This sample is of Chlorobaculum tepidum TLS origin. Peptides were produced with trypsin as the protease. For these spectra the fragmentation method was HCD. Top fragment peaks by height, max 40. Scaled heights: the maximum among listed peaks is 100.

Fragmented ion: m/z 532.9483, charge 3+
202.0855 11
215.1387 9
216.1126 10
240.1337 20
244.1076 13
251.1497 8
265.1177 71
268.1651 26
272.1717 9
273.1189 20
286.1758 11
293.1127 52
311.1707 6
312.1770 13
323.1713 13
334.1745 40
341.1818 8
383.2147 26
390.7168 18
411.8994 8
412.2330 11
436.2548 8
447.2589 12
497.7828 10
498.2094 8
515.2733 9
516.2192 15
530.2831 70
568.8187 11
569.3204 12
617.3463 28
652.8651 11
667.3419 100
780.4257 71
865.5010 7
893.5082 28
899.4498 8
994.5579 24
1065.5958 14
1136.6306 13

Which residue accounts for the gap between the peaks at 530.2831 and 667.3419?
They sit 137.0588 apart, and that matches histidine (H) (residue mass 137.0589).

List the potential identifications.
YEAPAATILHFAHR
ID confidence: confident, 99%
Lower-ranked matches: none close

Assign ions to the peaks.
312.18 -> y2 | 383.21 -> y3 | 530.28 -> y4 | 667.34 -> y5 | 334.17 -> y5++ | 780.43 -> y6 | 390.72 -> y6++ | 893.51 -> y7 | 447.26 -> y7++ | 994.56 -> y8 | 497.78 -> y8++ | 1065.60 -> y9 | 1136.63 -> y10 | 568.82 -> y10++ | 617.35 -> y11++ | 411.90 -> y11+++ | 652.87 -> y12++ | 293.11 -> b2 | 265.12 -> a2 | 215.14 -> int TI | 240.13 -> int APA | 251.15 -> int LH | 268.17 -> int ATI-H2O | 286.18 -> int ATI | 311.17 -> int APAA | 341.18 -> int PAAT | 412.23 -> y11+++ 13C | 569.32 -> y10++ 13C